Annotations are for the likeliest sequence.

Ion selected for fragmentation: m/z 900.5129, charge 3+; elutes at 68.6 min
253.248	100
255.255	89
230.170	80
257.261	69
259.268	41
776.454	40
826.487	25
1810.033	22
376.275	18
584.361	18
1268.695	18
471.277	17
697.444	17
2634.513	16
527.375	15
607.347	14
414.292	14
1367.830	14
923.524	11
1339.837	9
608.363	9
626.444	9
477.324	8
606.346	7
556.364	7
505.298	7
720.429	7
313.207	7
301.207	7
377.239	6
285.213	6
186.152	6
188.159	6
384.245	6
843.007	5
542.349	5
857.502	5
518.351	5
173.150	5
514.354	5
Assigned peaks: {"230.170": "cleaved tag", "776.454": "y5+", "826.487": "b6-CH4SO+", "1810.033": "y12+", "376.275": "y1+", "584.361": "b4-CH4SO+", "1268.695": "y9+", "471.277": "b3-CH4SO+", "697.444": "b5-CH4SO+", "1367.830": "b9-CH4SO+", "923.524": "y6+", "608.363": "y3+", "477.324": "y2+", "384.245": "b2-CH4SO+"}
Hits:
1. [+229.1629]-M[+15.9949]ASILEPSK[+229.1629]PTFFPAMTK[+229.1629], probability 0.90
Mods: a TMT 6/10/11-plex tag on the N-terminus, oxidation on M1, a TMT 6/10/11-plex tag on K9 and a TMT 6/10/11-plex tag on K18
Formula: C116[13C]12H206N23[15N]3O32S2
Intensity explained: 39%
Bond coverage: 7 of 17
Protein: Pyruvate kinase (KIW84_064783, A0A9D5A6L6)
Protein positions: 14-31
Protein's organism: Pisum sativum
Order not shown by the fragments: M1-E6, P7-K9, P10-F12, P14-A15

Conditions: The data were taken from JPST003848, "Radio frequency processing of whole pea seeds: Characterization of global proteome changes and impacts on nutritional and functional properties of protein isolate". Sample organism: Lathyrus oleraceus subsp. oleraceus. Sample details: material: seed protein isolate. The digestion used trypsin. Acquisition instrument: Q Exactive.